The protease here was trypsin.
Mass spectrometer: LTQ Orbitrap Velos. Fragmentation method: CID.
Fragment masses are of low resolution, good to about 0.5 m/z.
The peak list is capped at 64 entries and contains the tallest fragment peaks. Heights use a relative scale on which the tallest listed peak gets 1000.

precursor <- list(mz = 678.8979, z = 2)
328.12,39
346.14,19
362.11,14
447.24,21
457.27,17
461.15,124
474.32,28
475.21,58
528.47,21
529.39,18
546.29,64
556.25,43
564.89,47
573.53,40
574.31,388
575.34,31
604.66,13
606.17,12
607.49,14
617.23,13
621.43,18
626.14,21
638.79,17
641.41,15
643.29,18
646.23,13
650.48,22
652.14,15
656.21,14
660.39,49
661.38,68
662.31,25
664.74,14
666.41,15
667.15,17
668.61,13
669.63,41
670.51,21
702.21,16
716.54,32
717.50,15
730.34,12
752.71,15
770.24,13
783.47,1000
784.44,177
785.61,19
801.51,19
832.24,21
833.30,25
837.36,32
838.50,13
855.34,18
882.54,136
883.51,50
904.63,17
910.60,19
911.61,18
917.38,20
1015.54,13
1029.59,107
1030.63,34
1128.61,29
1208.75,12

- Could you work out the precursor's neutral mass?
  Result 1355.781 Da; calc: (m/z − 1.00728) × 2.

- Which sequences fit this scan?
  IDVFVPIVEAVR
Reliability: 99%

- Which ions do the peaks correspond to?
  783.47 is y7; 574.31 is b5; 882.54 is y8; 1029.59 is y9; 546.29 is a5; 475.21 is b4; 883.51 is b8; 564.89 is y10^2; 1030.63 is y9 M+1; 575.34 is b5 M+1; 1128.61 is y10; 474.32 is y4; 447.24 is a4

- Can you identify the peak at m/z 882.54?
  Assignment for m/z 882.54: y8, i.e. the last 8 residues (VPIVEAVR), charge 1+.

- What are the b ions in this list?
  b4, b5 and b8.

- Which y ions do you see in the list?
  y4, y7, y8, y9 and y10.

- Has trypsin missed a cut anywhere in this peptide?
  None present.